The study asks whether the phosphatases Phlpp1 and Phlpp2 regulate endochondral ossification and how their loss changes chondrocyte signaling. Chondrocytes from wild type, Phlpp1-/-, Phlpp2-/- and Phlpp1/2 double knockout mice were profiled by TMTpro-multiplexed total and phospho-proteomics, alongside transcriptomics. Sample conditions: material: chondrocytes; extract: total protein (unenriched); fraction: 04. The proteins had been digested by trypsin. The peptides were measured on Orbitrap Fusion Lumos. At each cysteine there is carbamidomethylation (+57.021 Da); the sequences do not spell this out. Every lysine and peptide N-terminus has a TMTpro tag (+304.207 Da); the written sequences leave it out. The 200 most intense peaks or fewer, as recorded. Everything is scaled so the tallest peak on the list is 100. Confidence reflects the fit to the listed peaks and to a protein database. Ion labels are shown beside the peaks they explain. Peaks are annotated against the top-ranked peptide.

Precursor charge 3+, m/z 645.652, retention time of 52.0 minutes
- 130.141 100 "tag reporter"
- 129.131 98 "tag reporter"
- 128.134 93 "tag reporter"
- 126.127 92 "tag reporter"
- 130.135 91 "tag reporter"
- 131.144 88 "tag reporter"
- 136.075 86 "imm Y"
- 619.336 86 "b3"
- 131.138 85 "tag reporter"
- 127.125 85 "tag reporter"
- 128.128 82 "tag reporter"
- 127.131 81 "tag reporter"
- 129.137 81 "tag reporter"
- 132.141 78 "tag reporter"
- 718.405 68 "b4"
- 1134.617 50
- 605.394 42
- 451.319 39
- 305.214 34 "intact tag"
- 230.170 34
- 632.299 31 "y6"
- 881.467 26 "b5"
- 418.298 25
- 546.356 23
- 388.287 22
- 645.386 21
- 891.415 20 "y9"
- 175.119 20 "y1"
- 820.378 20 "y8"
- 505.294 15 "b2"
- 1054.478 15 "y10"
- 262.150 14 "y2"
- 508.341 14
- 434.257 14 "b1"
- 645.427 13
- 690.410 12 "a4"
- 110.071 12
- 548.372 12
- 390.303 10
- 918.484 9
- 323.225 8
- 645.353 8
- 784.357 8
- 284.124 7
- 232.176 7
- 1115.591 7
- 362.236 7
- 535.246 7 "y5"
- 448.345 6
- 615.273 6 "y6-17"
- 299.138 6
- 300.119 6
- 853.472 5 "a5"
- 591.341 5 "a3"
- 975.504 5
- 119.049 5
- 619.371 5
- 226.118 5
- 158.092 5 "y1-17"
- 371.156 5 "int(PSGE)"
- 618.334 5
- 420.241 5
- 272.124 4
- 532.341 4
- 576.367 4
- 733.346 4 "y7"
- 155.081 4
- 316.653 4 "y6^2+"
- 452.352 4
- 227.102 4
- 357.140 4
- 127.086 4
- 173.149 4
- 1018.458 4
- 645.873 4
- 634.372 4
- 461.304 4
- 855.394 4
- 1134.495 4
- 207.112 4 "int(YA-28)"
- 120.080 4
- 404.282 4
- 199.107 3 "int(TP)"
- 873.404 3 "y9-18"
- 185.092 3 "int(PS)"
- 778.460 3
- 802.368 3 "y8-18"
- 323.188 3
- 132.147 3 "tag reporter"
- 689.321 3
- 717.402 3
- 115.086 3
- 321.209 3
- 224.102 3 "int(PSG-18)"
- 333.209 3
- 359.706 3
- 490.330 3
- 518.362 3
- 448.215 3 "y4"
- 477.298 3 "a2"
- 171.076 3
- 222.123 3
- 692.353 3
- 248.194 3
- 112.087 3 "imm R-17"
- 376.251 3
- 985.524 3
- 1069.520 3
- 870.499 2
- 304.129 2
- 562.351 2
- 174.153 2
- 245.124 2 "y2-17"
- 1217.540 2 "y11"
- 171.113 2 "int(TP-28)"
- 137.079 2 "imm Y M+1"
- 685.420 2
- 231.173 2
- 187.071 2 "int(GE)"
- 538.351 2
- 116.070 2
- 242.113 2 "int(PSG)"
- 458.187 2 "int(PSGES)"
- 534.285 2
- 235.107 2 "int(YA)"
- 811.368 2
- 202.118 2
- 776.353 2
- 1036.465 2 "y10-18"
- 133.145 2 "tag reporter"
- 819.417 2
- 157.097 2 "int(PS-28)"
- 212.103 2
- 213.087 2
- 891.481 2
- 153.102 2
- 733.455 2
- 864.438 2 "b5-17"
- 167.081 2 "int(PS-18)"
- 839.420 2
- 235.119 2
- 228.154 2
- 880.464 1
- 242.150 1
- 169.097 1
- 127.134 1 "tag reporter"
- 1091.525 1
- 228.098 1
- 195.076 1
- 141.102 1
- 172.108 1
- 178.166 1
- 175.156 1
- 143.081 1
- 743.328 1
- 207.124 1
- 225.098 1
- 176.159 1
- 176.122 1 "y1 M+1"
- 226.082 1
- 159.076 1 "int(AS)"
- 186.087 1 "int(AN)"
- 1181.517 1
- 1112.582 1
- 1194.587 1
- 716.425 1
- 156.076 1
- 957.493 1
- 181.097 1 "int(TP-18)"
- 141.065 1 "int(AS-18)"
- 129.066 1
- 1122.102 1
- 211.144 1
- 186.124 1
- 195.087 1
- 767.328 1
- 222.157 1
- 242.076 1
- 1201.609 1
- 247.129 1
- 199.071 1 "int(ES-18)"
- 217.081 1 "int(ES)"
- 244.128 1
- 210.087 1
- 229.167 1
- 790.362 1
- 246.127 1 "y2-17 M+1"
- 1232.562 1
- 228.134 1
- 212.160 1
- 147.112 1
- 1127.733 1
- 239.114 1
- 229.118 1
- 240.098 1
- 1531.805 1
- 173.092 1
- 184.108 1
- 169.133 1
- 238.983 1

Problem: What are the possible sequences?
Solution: EANVYYASTPSGESR (prob. 0.99)

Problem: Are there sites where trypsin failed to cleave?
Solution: Missed sites: 0.

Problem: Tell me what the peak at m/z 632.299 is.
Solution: The peak at m/z 632.299 is assigned to y6, which represents the last 6 residues (PSGESR), charge 1+.

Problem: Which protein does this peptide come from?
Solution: Serine/threonine-protein kinase RIO1 (Riok1, Q922Q2), residues 190 to 204.